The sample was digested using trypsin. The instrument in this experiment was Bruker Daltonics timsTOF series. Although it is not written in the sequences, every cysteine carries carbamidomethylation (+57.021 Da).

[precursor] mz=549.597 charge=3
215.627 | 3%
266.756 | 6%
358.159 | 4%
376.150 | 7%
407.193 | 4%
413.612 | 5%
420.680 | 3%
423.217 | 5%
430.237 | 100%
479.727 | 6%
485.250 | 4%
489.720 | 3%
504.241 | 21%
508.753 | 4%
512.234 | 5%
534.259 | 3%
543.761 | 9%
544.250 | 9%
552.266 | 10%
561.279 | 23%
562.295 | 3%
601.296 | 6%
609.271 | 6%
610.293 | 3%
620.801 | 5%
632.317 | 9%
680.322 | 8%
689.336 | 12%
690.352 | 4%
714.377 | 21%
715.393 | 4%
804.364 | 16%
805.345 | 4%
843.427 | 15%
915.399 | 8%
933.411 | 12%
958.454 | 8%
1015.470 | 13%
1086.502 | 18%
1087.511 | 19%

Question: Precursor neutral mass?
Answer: 1645.769 Da [(m/z − 1.00728) × 3].

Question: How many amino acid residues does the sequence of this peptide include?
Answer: Peptide length = 15 residues.

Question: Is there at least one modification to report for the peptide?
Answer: No, none to report.

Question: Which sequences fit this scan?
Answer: KYDPPLEDGAMPSAR
Match probability: 0.99
Other possibilities: nothing close

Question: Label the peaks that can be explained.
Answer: 215.627 (y4^2); 358.159 (LED internal); 376.150 (YDP internal); 407.193 (b3); 430.237 (y4); 479.727 (b8^2); 504.241 (b4); 512.234 (PLEDG internal); 543.761 (b10^2); 544.250 (y5-NH3); 552.266 (PPLED internal); 561.279 (y5); 601.296 (b5); 609.271 (b11^2); 620.801 (y12^2); 632.317 (y6); 689.336 (y7); 714.377 (b6); 804.364 (y8); 843.427 (b7); 915.399 (y9-H2O); 933.411 (y9); 958.454 (b8); 1015.470 (b9); 1086.502 (b10); 1087.511 (b10 13C)